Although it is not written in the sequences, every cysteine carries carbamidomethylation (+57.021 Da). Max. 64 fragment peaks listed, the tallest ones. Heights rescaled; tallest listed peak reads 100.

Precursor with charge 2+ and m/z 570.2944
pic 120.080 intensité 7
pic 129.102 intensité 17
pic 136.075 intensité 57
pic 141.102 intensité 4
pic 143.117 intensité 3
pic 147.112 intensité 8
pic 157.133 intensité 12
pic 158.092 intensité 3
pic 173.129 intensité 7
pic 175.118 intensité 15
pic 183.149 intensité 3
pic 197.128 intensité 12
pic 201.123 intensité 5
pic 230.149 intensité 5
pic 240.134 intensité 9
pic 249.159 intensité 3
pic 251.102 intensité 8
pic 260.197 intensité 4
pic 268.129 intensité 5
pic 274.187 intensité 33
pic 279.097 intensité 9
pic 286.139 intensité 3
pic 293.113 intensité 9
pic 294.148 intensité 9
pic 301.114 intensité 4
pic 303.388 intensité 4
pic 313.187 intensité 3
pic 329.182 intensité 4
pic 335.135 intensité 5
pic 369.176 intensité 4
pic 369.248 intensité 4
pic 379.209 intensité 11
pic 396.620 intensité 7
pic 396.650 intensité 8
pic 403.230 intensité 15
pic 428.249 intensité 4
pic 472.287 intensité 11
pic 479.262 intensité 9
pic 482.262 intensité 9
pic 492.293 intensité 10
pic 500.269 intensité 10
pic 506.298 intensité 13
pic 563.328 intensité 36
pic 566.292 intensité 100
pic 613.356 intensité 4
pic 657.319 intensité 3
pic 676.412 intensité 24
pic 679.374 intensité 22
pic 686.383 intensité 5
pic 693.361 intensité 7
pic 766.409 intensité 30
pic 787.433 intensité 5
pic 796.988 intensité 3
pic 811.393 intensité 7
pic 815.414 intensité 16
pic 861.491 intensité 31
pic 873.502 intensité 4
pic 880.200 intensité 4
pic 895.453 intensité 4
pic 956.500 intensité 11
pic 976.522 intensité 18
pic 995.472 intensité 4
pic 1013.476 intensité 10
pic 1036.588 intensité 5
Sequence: YDGQIAIFGR [high, 99%]
Mods: none | Mass error: -2.5 ppm | Intensity explained: 32% | Cleavages seen: 7 of 9 | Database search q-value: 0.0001 | Protein: E1 ubiquitin-activating enzyme (A0A3Q0KRK3) | Residues: 450-459 | Observed mass: 1138.574 Da | Order taken from the database: G3-Q4, F8-G9
Fragment annotation: immonium F (120.080), immonium Y (136.075), y1-NH3 (158.092), y1 (175.118), a2 (251.102), b2 (279.097), internal DGQ (301.114), internal QIA (313.187), y3 (379.209), y4 (492.293), y5 (563.328), y6 (676.412), y8 (861.491), y9 (976.522)
Further peaks fit a co-eluting peptide: LPSTTLSDESIYEVR (3+, m/z 570.62): y2 (274.187), y3 (403.230), b5 (500.269), y4 (566.292), b6 (613.356), y5 (679.374), y6 (766.409), b8 (815.414), y7 (895.453)

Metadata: The sample was sourced from Schistosoma mansoni. Experimental condition: material: esophageal fragment of adult worm; time: adult, 45 days after mouse infection. Digested with trypsin. Measurements were performed with Q Exactive HF as the instrument.